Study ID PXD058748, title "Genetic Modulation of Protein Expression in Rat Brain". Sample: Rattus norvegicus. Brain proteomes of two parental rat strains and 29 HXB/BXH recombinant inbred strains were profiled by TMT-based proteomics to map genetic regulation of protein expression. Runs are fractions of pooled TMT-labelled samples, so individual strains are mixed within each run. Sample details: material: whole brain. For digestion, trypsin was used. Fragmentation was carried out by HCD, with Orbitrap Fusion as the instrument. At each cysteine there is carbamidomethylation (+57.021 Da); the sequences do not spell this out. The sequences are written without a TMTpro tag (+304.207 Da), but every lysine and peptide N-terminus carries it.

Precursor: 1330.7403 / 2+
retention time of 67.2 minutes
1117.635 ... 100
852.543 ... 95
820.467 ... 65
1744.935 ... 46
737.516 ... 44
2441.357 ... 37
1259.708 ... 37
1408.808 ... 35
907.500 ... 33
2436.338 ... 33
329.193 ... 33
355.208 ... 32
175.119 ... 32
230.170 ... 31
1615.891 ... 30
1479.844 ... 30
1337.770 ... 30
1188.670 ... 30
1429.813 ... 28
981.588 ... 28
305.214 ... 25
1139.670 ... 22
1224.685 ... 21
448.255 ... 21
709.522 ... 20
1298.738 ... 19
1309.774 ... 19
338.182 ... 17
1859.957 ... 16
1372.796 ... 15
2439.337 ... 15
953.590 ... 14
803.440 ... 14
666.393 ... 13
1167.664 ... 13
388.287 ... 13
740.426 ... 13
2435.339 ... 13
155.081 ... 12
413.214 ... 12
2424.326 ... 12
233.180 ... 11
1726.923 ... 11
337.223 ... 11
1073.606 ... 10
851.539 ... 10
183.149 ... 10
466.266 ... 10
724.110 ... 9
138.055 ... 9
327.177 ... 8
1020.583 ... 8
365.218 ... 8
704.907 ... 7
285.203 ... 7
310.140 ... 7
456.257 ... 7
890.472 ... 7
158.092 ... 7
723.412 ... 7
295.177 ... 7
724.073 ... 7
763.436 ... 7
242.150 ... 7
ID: KDEWGLAAPISPGPLTPM[Oxidation]R - 98%
Formula: C108[13C]14H196N26[15N]4O33S | Calculated monoisotopic mass: 2659.4653 Da | Intensity explained: 70% | Bond coverage: 9 of 18 | Precursor neutral mass: 2659.466 Da | Order taken from the database: P9-M18
Marked peaks: y1 (175.119); b1 (737.516); b2 (852.543); b3 (981.588); b4 (1167.664); b5 (1224.685); b6 (1337.770); b7 (1408.808); b8 (1479.844); y1-NH3 (158.092); y3-CH4SO (355.208); y4-CH4SO (456.257); y6-CH4SO (666.393); y7-CH4SO (723.412); y8-CH4SO (820.467); y9-CH4SO (907.500); y10-CH4SO (1020.583); y11-CH4SO (1117.635); y12-CH4SO (1188.670); y13-CH4SO (1259.708); y14-CH4SO (1372.796); y15-CH4SO (1429.813); y16-CH4SO (1615.891); y17-CH4SO (1744.935); y18-CH4SO (1859.957); a1 (709.522); a3 (953.590); a4 (1139.670); a6 (1309.774); prec-CH4SO++ (1298.738); int GLA (242.150); int PGPL (365.218); int PGPLT (466.266); whole tag (305.214)